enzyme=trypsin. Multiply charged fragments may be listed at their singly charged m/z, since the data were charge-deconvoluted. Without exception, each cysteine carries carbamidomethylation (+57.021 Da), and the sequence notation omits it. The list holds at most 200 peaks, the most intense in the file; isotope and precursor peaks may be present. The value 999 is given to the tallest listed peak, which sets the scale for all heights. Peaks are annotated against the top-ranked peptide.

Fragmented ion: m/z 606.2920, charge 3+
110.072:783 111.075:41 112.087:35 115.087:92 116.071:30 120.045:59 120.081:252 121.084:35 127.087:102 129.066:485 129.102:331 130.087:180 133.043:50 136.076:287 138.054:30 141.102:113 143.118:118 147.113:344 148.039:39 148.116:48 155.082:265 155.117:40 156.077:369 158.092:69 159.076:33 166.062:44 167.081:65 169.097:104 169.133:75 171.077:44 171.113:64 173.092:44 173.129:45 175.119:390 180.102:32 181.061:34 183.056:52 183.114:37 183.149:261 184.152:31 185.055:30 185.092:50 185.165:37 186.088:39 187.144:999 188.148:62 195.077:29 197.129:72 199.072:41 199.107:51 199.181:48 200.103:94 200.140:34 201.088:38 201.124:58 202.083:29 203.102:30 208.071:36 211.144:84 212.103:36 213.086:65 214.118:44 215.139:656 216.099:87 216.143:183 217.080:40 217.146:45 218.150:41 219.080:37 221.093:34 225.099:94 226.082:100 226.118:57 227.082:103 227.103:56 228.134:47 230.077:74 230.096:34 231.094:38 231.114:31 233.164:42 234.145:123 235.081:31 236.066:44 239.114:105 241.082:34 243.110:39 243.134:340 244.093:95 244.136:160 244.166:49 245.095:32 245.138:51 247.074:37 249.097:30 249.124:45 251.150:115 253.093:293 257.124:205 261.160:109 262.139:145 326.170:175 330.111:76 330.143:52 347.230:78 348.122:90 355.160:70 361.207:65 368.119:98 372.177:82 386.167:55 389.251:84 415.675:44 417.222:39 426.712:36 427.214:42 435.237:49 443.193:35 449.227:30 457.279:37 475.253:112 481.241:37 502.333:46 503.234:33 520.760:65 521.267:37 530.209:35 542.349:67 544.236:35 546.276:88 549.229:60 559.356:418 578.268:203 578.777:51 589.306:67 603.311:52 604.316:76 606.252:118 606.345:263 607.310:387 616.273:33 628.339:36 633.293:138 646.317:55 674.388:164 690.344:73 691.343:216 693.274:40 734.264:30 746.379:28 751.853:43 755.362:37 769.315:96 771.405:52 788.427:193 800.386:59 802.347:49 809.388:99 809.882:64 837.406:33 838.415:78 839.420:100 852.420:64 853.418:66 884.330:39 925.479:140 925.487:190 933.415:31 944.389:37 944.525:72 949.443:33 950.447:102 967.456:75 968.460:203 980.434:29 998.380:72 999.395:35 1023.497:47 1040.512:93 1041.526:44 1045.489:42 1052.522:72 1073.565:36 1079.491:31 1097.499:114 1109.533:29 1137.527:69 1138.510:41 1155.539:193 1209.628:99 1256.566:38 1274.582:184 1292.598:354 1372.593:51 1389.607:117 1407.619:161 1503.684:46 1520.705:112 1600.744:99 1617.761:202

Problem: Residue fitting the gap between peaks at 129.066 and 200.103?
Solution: The two peaks differ by 71.037; this matches alanine (A), residue mass 71.037.

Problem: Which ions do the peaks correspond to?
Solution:
mz,ion
175.119,y1
389.251,y3
502.333,y4
559.356,y5
674.388,y6
788.427,y7
925.487,y8
1040.512,y9
520.760,y9++
1155.539,y10
578.268,y10++
1292.598,y11
1407.619,y12
1520.705,y13
1617.761,y14
809.388,y14++
129.066,b2
200.103,b3
158.092,y1-NH3
771.405,y7-NH3
1137.527,y10-H2O
1138.510,y10-NH3
1274.582,y11-H2O
1389.607,y12-H2O
1503.684,y13-NH3
751.853,y13-H2O++
1600.744,y14-NH3
800.386,y14-H2O++
326.170,int PLD
368.119,int DHN(+0.98)
110.072,imm H
112.087,imm R-NH3
111.075,imm H iso1
809.882,y14++ iso1

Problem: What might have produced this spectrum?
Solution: GAAPLDHN(+0.98)DHNDGLLTR, 0.99

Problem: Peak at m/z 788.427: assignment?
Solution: mz=788.427; ion=y7; description=the last 7 residues (NDGLLTR), charge 1+